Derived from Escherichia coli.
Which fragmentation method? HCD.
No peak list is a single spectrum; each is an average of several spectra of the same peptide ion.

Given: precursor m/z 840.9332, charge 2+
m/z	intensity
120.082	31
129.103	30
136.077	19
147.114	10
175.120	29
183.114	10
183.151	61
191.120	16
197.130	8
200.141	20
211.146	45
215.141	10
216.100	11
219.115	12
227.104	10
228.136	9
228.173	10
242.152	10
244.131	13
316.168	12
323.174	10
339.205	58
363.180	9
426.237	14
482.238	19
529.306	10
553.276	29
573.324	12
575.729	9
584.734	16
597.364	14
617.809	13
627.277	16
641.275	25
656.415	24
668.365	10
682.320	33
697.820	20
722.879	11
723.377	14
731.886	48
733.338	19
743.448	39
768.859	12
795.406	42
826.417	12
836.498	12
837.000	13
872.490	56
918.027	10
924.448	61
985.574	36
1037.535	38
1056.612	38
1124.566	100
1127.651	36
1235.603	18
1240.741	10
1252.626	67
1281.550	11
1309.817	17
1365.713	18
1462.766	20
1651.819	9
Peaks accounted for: y1 175.120 | y4 482.238 | y5 553.276 | y6 682.320 | y7 795.406 | y8 924.448 | y9 1037.535 | y10 1124.566 | y11 1252.626 | y12 1365.713 | y13 1462.766 | y13 2+ 731.886 | b2 219.115 | b3 316.168 | y11-NH3 1235.603 | y11-H2O 2+ 617.809 | y13-H2O 2+ 722.879 | y13-NH3 2+ 723.377 | a2 191.120 | internal PL-CO 183.151 | internal PL 211.146 | internal QS 216.100 | internal LQ 242.152 | internal PLQ 339.205 | internal PLQS 426.237 | internal PLQSLE 668.365 | immonium F 120.082 | immonium Y 136.077
Top hit: FAPLQSLELEAGYSR, probability 0.99
PTMs: none
Formula: C76H117N19O24
Share of listed intensity explained: 58%
Bonds covered: 11 of 14
Order not fixed by the main ion series: F1-A2, G12-S14